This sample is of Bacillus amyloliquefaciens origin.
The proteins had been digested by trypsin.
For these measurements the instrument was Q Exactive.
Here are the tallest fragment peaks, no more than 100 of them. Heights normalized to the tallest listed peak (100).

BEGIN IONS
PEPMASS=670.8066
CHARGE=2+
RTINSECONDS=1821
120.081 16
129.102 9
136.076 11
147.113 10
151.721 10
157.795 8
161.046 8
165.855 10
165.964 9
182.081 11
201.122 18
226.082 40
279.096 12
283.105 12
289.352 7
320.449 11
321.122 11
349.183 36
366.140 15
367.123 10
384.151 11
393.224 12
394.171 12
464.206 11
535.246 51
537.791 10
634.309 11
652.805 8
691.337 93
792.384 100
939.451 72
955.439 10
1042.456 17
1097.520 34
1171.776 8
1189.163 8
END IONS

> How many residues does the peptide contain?
Its length is 13 residues.

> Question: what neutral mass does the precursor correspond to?
1339.599 Da [(m/z − 1.00728) × 2].

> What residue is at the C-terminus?
That is arginine (R).

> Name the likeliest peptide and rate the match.
ENGTFTGVADSSR, 0.99

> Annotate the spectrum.
immonium F 120.081
b2-H2O 226.082
b3-H2O 283.105
y3 349.183
b4-H2O 384.151
y4 464.206
y5 535.246
y6 634.309
y7 691.337
y8 792.384
y9 939.451
y11 1097.520

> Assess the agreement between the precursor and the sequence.
Calc. m/z 670.8075, error -1.3 ppm.

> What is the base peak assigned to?
That's y8 at m/z 792.384, in other words the last 8 residues (TGVADSSR), charge 1+.

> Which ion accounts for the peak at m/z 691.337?
The m/z 691.337 peak is y7, meaning the last 7 residues (GVADSSR), charge 1+.